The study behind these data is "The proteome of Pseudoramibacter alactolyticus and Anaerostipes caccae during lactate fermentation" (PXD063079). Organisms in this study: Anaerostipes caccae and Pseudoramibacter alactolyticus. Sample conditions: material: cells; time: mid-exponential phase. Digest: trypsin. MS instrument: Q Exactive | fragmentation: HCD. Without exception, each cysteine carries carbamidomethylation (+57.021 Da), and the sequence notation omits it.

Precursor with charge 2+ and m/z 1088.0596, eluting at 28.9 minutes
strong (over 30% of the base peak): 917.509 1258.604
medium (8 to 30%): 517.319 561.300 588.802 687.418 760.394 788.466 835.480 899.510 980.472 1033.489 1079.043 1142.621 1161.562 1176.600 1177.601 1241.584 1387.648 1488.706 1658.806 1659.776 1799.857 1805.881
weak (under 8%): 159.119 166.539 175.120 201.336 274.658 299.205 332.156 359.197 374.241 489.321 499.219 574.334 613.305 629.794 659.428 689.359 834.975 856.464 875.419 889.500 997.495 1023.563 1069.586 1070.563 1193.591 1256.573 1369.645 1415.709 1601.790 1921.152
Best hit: KLGAFGLTEPGAGTDAQGQQTK
Estimated confidence: confident
Theoretical neutral mass: 2174.0968 Da; Bonds covered: 13 of 21; Order not fixed by the main ion series: K1-G3, G11-A12, G13-T14, G18-K22
Annotated peaks:
299.205 → b3+
359.197 → y3-NH3+
489.321 → a5+
517.319 → b5+
561.300 → y5+
574.334 → b6+
629.794 → y13++
659.428 → a7+
687.418 → b7+
689.359 → y6+
760.394 → y7+
788.466 → b8+
875.419 → y8+
899.510 → b9-H2O+
917.509 → b9+
1033.489 → y10+
1079.043 → precursor-H2O++
1142.621 → b12+
1161.562 → y12+
1241.584 → y13-NH3+
1258.604 → y13+
1369.645 → y14-H2O+
1387.648 → y14+
1415.709 → b15+
1488.706 → y15+
1601.790 → y16+
1658.806 → y17+
1805.881 → y18+